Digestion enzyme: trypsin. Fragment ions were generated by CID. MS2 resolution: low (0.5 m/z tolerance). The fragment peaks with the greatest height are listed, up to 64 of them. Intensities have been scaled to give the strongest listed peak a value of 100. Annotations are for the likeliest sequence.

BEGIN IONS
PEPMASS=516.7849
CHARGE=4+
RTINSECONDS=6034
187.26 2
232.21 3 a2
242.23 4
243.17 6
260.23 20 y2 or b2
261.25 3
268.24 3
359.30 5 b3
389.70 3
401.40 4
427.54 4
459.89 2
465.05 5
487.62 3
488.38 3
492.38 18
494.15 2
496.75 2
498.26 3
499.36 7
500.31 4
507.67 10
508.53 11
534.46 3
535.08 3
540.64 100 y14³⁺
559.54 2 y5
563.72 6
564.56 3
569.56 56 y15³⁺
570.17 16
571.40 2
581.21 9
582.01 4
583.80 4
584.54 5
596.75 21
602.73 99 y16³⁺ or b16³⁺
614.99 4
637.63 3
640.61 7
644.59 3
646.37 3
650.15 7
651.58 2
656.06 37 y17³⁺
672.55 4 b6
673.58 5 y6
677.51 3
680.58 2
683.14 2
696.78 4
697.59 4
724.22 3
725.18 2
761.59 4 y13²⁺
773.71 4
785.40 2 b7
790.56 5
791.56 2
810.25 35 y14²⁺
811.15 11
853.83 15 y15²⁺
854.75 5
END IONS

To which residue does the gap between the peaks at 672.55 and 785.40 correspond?
gap=112.85; residue=leucine or isoleucine (L/I); residue mass=113.08

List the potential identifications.
VC(cam)VSPEILHIDKNGIEIK
Assignment confidence: 0.99